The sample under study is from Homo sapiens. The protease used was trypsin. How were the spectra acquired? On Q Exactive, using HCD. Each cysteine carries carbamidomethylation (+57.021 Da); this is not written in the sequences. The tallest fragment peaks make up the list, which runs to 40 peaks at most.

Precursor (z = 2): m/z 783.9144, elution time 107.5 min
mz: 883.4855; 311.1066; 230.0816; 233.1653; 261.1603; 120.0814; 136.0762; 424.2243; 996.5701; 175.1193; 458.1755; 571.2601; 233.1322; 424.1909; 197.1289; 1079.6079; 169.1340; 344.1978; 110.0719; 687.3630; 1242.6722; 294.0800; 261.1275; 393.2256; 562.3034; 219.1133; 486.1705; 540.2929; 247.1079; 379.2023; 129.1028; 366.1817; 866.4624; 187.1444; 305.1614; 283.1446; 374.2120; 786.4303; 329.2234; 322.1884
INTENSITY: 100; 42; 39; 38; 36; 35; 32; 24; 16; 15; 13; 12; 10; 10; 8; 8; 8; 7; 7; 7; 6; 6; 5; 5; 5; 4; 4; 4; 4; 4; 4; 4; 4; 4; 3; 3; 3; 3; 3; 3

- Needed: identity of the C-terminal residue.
  The residue is arginine (R).

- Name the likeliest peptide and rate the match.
  LFYM[+15.9949]IPVFFAFR
Match confidence: 99%
Could also be: none close

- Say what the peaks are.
  120.0814 [immonium F], 136.0762 [immonium Y], 169.1340 [int(PV-CO)], 175.1193 [y1], 197.1289 [int(PV)], 219.1133 [int(FA)], 233.1322 [int(M[+15.9949]I-CO)], 233.1653 [a2], 261.1275 [int(M[+15.9949]I)], 261.1603 [b2], 305.1614 [y2-NH3], 311.1066 [int(YM[+15.9949])], 322.1884 [y2], 344.1978 [int(PVF)], 366.1817 [int(FFA)], 393.2256 [y3], 424.1909 [int(YM[+15.9949]I)], 424.2243 [b3], 458.1755 [int(FYM[+15.9949])], 540.2929 [y4], 562.3034 [int(PVFFA)], 571.2601 [b4], 687.3630 [y5], 786.4303 [y6], 866.4624 [y7-NH3], 883.4855 [y7], 996.5701 [y8], 1079.6079 [y9-CH4SO], 1242.6722 [y10-CH4SO]